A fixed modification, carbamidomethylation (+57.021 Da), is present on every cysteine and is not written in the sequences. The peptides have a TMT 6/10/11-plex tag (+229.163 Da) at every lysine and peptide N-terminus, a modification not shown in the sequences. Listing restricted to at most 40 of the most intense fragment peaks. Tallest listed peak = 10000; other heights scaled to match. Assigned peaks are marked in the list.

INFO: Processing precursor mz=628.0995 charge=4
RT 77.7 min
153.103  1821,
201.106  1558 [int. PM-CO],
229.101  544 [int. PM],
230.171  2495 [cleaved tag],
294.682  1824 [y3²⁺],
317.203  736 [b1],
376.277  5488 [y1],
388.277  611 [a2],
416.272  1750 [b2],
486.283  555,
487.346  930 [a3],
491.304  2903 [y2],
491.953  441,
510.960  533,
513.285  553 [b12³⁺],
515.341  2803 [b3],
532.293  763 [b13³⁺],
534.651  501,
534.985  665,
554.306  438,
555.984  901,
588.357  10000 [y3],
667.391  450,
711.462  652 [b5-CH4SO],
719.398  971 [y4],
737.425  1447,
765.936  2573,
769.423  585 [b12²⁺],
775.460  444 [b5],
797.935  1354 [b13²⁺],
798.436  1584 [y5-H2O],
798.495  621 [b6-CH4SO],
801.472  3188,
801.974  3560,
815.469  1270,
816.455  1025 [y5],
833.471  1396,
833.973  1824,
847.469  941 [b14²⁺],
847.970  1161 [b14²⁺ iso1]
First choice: SVVLM[Oxidation]SHLGRPDGVPMPDK
Probability correct: 99%
Alternatives: none found
Elemental formula: C104[13C]8H187N27[15N]2O31S2
Monoisotopic mass: 2508.3598 Da
Intensity explained: 66%
Backbone bonds with an ion: 11 of 18
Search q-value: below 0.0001
Taxon: Mus musculus
Order not fixed by the main ion series: L4-M5, S6-D12

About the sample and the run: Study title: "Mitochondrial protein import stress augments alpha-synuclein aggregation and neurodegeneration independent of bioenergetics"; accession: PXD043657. Taxonomy: Mus musculus. Proteins were subjected to digestion with trypsin. Mass spectrometer used: Orbitrap Fusion Lumos.